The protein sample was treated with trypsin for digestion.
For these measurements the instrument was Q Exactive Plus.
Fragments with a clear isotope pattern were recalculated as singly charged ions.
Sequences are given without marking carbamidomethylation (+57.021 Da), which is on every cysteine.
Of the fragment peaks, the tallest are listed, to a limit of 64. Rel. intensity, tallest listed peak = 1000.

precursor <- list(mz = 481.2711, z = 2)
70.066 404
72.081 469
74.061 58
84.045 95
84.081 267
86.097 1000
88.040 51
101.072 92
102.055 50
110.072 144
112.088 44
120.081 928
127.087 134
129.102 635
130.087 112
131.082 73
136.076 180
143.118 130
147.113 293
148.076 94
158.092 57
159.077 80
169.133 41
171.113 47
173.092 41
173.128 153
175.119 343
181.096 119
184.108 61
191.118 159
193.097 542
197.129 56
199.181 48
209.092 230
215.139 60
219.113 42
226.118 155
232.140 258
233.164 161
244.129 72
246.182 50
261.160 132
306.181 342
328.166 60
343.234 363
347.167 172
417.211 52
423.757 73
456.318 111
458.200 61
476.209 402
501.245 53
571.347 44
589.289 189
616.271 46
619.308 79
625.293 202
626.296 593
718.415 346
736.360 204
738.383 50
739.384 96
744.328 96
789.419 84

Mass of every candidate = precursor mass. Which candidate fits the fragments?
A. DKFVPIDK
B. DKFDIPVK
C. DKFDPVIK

B.

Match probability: 99%
Marked peaks: 147.113 y1 +K, 246.182 y2 +V, 343.234 y3 +P, 456.318 y4 +I, 571.347 y5 +D, 718.415 y6 +F, 423.757 y7(2+) +K, 244.129 b2 +DK, 619.308 b5 +FDI, 129.102 y1-H2O, 130.087 y1-NH3, 226.118 b2-H2O, 88.040 a1, 70.066 Imm-P, 72.081 Imm-V, 84.081 Imm-K-NH3, 86.097 Imm-L/I, 120.081 Imm-F